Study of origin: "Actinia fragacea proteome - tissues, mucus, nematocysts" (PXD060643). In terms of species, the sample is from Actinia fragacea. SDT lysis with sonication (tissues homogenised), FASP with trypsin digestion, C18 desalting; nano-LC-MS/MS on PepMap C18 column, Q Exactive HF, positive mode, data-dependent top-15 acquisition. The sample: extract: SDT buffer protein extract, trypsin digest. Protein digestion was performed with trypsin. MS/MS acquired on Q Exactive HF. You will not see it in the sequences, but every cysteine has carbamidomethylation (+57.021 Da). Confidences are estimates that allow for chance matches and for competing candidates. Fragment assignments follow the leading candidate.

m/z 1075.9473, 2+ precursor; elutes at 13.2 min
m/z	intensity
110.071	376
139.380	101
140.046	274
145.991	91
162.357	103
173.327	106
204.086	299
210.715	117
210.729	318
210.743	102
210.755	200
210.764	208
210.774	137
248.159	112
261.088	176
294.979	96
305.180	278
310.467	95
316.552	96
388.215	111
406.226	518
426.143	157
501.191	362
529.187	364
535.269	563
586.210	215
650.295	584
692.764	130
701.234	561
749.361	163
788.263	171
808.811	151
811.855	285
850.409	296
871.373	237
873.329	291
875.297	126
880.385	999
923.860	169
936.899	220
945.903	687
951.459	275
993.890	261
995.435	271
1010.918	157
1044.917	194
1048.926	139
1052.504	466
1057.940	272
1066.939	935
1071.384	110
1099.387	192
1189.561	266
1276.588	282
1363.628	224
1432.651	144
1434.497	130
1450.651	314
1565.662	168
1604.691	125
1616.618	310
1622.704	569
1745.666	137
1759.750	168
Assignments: 248.159 [y_2 +TK], 305.180 [y_3 +G], 406.226 [y_4 +T], 535.269 [y_5 +E], 650.295 [y_6 +D], 749.361 [y_7 +V], 850.409 [y_8 +T], 951.459 [y_9 +T], 1052.504 [y_10 +T], 1189.561 [y_11 +H], 1276.588 [y_12 +S], 1363.628 [y_13 +S], 1450.651 [y_14 +S], 1622.704 [y_16 +GD], 811.855 [y_16++], 1759.750 [y_17 +H], 880.385 [y_17++], 945.903 [y_18++ +M], 261.088 [b_2 +ME], 529.187 [b_4 +MH], 586.210 [b_5 +G], 701.234 [b_6 +D], 788.263 [b_7 +S], 875.297 [b_8 +S], 1099.387 [b_10 +SH], 1616.618 [b_15], 808.811 [b_15++], 1745.666 [b_16 +E], 873.329 [b_16++], 923.860 [b_17++ +T], 388.215 [y_4-H2O], 1432.651 [y_14-H2O], 1604.691 [y_16-H2O], 871.373 [y_17-H2O++], 936.899 [y_18-H2O++], 692.764 [b_13-H2O++], 993.890 [b_19-H2O++], 501.191 [a_4], 1071.384 [a_10], 1066.939 [parent-H2O++], 110.071 [imm(H)]
Candidate: MEMHGDSSSHTTTVDETGTK
Probability correct: 0.99
Modified residues: none
Elemental formula: C84H135N25O37S2
Calculated monoisotopic mass: 2149.8892 Da
Error: -4.3 ppm
Explained intensity: 77%
Cleavages seen: 17 of 19
Protein match: Small ribosomal subunit protein eS1 (LOC116287354, A0A6P8H362)
Position in protein: 228-247
Neutral mass: 2149.880 Da
Peptide ends: one end was not made by the enzyme
Stretches of unproven order: M1-E2, T19-K20